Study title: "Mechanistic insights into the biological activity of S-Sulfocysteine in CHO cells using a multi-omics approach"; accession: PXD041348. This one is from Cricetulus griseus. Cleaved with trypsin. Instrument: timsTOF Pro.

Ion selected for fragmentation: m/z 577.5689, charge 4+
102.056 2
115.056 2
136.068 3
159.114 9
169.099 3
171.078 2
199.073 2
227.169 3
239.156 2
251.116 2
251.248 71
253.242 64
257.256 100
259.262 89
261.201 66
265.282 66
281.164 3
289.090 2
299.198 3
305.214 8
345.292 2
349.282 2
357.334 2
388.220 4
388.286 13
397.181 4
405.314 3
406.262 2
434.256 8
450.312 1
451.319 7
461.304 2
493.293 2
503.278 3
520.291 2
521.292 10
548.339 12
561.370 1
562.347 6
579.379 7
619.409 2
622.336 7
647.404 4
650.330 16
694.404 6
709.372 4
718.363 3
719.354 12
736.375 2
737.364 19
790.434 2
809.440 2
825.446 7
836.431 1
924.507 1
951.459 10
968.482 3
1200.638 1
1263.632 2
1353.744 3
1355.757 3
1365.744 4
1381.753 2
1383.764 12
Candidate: [+304.2071]-ESESVDK[+304.2071]VMDQK[+304.2071] 99%
Modifications: a TMTpro tag on the N-terminus, a TMTpro tag on K7 and a TMTpro tag on K12
Formula: C80[13C]21H170N18[15N]6O33S
Monoisotopic mass: 2306.2609 Da
Bonds covered: 11 of 11
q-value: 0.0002
Order not fixed by the main ion series: none
Assigned peaks: immonium E 102.056, cleaved tag 305.214, a1 406.262, b1 434.256, y1 451.319, a2 493.293, b2-H2O 503.278, b2 521.292, y2-H2O 561.370, y2-NH3 562.347, y2 579.379, a3 622.336, b3 650.330, y3 694.404, a4 709.372, b4-H2O 719.354, b4 737.364, y4 825.446, b5 836.431, y5 924.507, b6 951.459, a7 1355.757, b7-H2O 1365.744, b7 1383.764